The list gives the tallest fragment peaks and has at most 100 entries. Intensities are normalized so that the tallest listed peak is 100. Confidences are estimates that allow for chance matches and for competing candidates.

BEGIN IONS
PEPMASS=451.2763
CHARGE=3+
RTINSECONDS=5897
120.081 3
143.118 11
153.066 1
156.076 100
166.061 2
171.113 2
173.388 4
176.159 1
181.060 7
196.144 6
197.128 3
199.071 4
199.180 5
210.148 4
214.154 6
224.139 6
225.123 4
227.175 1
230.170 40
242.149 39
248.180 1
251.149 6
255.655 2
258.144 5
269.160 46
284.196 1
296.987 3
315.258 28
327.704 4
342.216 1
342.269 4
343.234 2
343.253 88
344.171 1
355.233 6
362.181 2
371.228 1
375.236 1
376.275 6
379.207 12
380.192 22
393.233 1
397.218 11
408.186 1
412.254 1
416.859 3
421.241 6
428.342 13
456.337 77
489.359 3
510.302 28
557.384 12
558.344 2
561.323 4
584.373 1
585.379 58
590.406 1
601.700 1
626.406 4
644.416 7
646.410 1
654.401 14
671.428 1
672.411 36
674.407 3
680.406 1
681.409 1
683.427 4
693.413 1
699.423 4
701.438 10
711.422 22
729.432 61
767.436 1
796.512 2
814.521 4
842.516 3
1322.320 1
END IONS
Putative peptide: (+229.16)-LLESGIIQIH [near certain]
Mods: a TMT 6/10/11-plex tag on the N-terminus
Molecular formula: C59[13C]4H107N14[15N]O17
Theoretical neutral mass: 1350.8074 Da
Precursor mass error: -0.2 ppm
Cleavages seen: 9 of 9
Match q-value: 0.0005
Protein match: Stress-induced-phosphoprotein 1 (Stip1, Q9VPN5)
Protein positions: 481-490
Order not fixed by the main ion series: none
Fragment ions: {"156.076": "y1", "343.253": "b1", "456.337": "b2", "729.432": "b5", "585.379": "b3", "269.160": "y2", "230.170": "whole tag", "242.149": "internal-IQ", "672.411": "b4", "510.302": "y4", "315.258": "a1", "380.192": "y3-NH3", "711.422": "b5-H2O", "654.401": "b4-H2O", "428.342": "a2", "379.207": "y3-H2O", "557.384": "a3", "397.218": "y3", "143.118": "internal-GI-CO", "701.438": "a5", "644.416": "a4", "355.233": "internal-IIQ", "214.154": "internal-IQ-CO", "251.149": "y2-H2O", "199.180": "internal-II-CO", "258.144": "internal-SGI", "814.521": "a6", "842.516": "b6", "255.655": "y4++", "171.113": "internal-GI", "284.196": "internal-GII", "371.228": "internal-SGII", "680.406": "y6", "227.175": "internal-II", "412.254": "internal-GIIQ", "767.436": "y7"}

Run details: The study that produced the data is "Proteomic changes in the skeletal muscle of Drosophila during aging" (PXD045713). The sample material stems from Drosophila melanogaster. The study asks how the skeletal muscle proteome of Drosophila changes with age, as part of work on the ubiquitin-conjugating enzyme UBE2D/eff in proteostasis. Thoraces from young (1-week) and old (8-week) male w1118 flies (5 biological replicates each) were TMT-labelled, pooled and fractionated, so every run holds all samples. Sample details: run type: fraction series; strain: w1118; material: thorax (skeletal muscle), male; mixed conditions: age 1 week and 8 weeks; fraction: 1. Protease for the digest: trypsin. Mass spectrometer Orbitrap Fusion, fragmentation HCD.